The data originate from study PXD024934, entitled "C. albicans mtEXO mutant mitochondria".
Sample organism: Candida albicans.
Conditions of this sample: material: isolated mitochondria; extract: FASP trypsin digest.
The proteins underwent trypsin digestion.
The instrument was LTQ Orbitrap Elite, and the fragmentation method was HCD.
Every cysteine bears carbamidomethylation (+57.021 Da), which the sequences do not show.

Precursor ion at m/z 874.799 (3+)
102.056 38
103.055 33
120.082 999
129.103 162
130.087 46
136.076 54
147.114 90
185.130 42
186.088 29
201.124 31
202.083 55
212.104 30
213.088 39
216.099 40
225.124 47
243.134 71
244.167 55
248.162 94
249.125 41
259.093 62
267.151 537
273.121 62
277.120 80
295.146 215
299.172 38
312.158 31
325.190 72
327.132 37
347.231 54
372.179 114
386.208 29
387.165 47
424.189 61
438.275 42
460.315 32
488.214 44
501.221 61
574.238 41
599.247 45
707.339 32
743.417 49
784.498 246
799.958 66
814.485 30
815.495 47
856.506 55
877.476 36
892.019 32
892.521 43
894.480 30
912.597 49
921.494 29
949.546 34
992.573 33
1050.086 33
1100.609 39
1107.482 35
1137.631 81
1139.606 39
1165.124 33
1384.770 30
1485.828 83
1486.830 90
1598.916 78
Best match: FFETNSNAIITDDELKPVQIVTK
Confidence in the match: 0.99
Also possible: nothing close
PTMs: none; Calculated mass: 2621.3588 Da; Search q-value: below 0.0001; Source protein: Cystathionine beta-synthase (CYS4, Q59T95); Position in protein: 461-483; Taxon: Candida albicans; Stretches of unproven order: T4-N7, D12-L15, P17-Q19
Marked peaks:
102.056 38 imm E
103.055 33 n/a
120.082 999 imm F
129.103 162 y1-H2O
130.087 46 y1-NH3
136.076 54 n/a
147.114 90 y1
185.130 42 internal AI
186.088 29 internal NA
201.124 31 internal VT
202.083 55 internal NS
212.104 30 n/a
213.088 39 n/a
216.099 40 internal TN
225.124 47 internal EL-H2O
243.134 71 internal EL
244.167 55 n/a
248.162 94 y2
249.125 41 internal FE-CO
259.093 62 n/a
267.151 537 a2
273.121 62 internal SNA
277.120 80 internal FE
295.146 215 b2
299.172 38 internal NAI
312.158 31 n/a
325.190 72 internal PVQ
327.132 37 n/a
347.231 54 y3
372.179 114 n/a
386.208 29 internal SNAI
387.165 47 internal NSNA
424.189 61 b3
438.275 42 internal PVQI
460.315 32 y4
488.214 44 n/a
501.221 61 n/a
574.238 41 n/a
599.247 45 n/a
707.339 32 n/a
743.417 49 y13^2+
784.498 246 y7
799.958 66 y14^2+
814.485 30 n/a
815.495 47 n/a
856.506 55 y15^2+
877.476 36 n/a
892.019 32 y16^2+
892.521 43 y16^2+ isotope
894.480 30 n/a
912.597 49 y8
921.494 29 n/a
949.546 34 n/a
992.573 33 n/a
1050.086 33 n/a
1100.609 39 n/a
1107.482 35 n/a
1137.631 81 n/a
1139.606 39 n/a
1165.124 33 n/a
1384.770 30 y12
1485.828 83 y13
1486.830 90 y13 isotope
1598.916 78 y14